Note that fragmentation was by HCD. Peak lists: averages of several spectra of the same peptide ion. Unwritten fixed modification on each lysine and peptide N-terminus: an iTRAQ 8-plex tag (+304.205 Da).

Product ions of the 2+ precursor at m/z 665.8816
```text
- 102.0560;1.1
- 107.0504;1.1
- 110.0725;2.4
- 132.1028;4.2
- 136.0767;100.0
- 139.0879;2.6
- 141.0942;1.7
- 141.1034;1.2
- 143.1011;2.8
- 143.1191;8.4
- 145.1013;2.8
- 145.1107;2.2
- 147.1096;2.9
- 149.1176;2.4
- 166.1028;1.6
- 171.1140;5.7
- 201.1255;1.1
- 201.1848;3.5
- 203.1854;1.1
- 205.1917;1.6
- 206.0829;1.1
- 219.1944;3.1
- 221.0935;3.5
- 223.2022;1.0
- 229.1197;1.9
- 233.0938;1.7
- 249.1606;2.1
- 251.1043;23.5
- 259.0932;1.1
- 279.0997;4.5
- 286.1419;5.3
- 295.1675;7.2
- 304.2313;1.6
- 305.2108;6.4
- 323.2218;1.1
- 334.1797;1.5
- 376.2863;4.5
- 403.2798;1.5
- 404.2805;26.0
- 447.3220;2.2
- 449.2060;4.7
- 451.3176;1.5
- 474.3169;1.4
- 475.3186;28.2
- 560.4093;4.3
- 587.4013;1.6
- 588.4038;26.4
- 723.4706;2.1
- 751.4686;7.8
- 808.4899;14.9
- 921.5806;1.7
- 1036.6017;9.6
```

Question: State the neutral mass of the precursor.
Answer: From (m/z − 1.00728) × 2 we get 1329.749 Da.

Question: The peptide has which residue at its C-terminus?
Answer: Leucine or isoleucine (L/I).

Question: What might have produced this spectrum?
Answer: VALYGIDYL
Estimated confidence: 0.99

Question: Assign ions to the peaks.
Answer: y1 (132.1028), y2 (295.1675), b1 (404.2805), b2 (475.3186), b3 (588.4038), b4 (751.4686), b5 (808.4899), b6 (921.5806), b7 (1036.6017), a1 (376.2863), a2 (447.3220), a3 (560.4093), a4 (723.4706), int(GI-28) (143.1191), int(GI) (171.1140), int(ID-28) (201.1255), int(YG) (221.0935), int(ID) (229.1197), int(DY-28) (251.1043), int(DY) (279.0997), int(GID) (286.1419), int(LYG) (334.1797), int(YGID) (449.2060), immonium Y (136.0767), tag ion (305.2108)